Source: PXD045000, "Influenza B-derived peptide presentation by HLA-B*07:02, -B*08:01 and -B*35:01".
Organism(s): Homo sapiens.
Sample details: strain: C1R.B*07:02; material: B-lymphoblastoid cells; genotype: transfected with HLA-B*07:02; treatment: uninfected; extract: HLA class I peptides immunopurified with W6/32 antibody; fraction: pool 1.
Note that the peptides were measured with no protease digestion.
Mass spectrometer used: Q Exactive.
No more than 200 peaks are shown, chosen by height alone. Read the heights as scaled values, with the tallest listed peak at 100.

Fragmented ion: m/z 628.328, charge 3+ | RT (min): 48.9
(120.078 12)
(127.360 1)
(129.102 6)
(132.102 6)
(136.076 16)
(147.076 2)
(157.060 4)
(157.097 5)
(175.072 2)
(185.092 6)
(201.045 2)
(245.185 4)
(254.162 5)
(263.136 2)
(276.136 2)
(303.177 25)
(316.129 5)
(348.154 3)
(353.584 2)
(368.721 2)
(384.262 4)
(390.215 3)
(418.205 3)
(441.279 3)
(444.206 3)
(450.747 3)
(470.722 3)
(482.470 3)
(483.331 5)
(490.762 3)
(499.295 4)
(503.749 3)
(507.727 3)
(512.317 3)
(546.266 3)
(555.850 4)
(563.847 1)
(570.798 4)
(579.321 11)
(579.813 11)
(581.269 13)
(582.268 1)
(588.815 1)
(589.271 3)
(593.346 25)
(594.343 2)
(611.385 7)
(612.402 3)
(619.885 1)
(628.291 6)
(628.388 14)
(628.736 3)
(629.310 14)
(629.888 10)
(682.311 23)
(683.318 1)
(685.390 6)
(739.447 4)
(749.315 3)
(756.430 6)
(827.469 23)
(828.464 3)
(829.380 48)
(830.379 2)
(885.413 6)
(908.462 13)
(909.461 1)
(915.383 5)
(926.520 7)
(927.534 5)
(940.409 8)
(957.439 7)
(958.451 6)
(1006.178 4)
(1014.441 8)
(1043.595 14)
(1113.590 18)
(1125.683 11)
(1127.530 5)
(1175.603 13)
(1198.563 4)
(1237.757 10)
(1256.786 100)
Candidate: SDIGAKIAAVQFTYDQR [99%]
Formula: C83H131N23O27; Share of listed intensity explained: 33%; Backbone bonds with an ion: 10 of 16; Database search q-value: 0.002; Protein match: Cochlin (COCH, O43405)
Peak labels: y6 = 829.380, y2 = 303.177, b9 = 827.469, y5 = 682.311, imm. Y = 136.076, y4 = 581.269, imm. F = 120.078, y7-17 = 940.409, b10 = 926.520, y7 = 957.439, b8 = 756.430, b7 = 685.390, y9 = 1127.530, internal AKIA = 384.262, y10 = 1198.563, y3 = 418.205, b5 = 444.206, a2 = 175.072, y6 iso1 = 830.379, y4 iso1 = 582.268, y5 iso1 = 683.318